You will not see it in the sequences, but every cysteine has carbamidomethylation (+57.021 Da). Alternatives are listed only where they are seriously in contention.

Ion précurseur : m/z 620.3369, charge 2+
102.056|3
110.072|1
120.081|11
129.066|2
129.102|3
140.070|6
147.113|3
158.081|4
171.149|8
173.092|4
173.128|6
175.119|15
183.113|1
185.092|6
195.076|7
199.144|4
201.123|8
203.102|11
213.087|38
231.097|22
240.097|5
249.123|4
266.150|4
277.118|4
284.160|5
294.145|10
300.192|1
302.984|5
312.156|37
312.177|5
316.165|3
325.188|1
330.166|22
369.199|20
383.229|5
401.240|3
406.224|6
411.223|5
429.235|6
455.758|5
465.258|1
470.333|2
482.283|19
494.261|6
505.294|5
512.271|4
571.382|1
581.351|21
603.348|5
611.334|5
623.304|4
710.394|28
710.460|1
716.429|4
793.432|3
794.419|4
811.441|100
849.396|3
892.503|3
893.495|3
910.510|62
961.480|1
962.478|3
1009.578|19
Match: ETVVTEVLGHR (confident)
Molecular formula: C53H90N16O18 | Mass error: -2.1 ppm | Explained intensity: 80% | Bonds covered: 9 of 10 | Protein match: T-cell immunoglobulin and mucin domain-containing protein 4 (TIMD4, Q96H15) | Protein positions: 25-35 | Species: Homo sapiens | Measured neutral mass: 1238.659 Da | Residues the ladder does not order: E1-T2
Peak annotations: 102.056 [a1]; 110.072 [imm H]; 171.149 [int. VV-CO]; 173.128 [int. TV-CO]; 175.119 [y1]; 183.113 [int. TV-H2O]; 199.144 [int. VV]; 201.123 [int. TV]; 203.102 [a2]; 213.087 [b2-H2O]; 231.097 [b2]; 300.192 [int. TVV]; 312.156 [b3-H2O]; 312.177 [y2]; 330.166 [b3]; 369.199 [y3]; 401.240 [a4]; 406.224 [y7(2+)]; 411.223 [b4-H2O]; 429.235 [b4]; 455.758 [y8(2+)]; 465.258 [y4-NH3]; 482.283 [y4]; 505.294 [y9(2+)]; 512.271 [b5-H2O]; 581.351 [y5]; 611.334 [parent-H2O(2+)]; 710.394 [y6]; 793.432 [y7-H2O]; 794.419 [y7-NH3]; 811.441 [y7]; 892.503 [y8-H2O]; 910.510 [y8]; 1009.578 [y9]

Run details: Sample: Homo sapiens. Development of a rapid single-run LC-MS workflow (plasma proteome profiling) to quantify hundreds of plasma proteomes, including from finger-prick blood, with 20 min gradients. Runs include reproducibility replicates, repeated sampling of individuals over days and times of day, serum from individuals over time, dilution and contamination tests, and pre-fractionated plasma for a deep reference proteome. Fragmentation type: HCD.